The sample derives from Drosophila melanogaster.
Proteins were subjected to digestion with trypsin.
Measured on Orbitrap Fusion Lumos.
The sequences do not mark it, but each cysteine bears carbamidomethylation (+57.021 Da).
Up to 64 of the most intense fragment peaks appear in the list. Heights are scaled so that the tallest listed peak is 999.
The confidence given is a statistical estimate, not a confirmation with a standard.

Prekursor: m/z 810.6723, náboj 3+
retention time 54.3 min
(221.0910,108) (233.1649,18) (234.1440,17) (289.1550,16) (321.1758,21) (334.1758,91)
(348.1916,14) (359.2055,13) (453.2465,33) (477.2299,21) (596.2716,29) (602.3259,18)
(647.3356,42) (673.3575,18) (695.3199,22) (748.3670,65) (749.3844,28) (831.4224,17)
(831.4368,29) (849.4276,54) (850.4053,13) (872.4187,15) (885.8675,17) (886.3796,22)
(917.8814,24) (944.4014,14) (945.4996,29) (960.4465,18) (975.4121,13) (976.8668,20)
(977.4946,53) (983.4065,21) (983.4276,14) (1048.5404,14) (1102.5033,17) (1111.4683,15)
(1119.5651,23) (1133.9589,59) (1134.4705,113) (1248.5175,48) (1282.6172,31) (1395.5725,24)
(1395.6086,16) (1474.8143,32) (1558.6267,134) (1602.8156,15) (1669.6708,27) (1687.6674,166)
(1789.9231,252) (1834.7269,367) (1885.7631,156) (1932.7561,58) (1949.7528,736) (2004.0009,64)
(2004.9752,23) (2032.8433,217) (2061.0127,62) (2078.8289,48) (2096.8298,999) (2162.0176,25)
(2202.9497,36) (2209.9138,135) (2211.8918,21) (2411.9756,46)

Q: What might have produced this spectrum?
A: YGLFDFEYM[Oxidation]HQCQGTSESSK [almost certain, 99%]

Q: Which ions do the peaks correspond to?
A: y2+ +SK (234.1440), y3+ +S (321.1758), y7+ (695.3199), y9+ +CQ (983.4065), y10+ +Q (1111.4683), y11+ +H (1248.5175), y12+ +M[Oxidation] (1395.5725), y13+ +Y (1558.6267), y14+ +E (1687.6674), y15+ +F (1834.7269), y15++ (917.8814), y16+ +D (1949.7528), y17+ +F (2096.8298), y18+ +L (2209.9138), y19++ +G (1133.9589), b2+ +YG (221.0910), b3+ +L (334.1758), b5+ +FD (596.2716), y14-H2O+ (1669.6708), y15-CH4SO++ (885.8675), y16-CH4SO+ (1885.7631), y16-NH3+ (1932.7561), y17-CH4SO+ (2032.8433), y17-H2O+ (2078.8289), y19-CH4SO+ (2202.9497), y19++ isotope (1134.4705)

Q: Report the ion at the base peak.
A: Assignment for m/z 2096.8298: y17+, i.e. the last 17 residues (FDFEYMHQCQGTSESSK), charge 1+.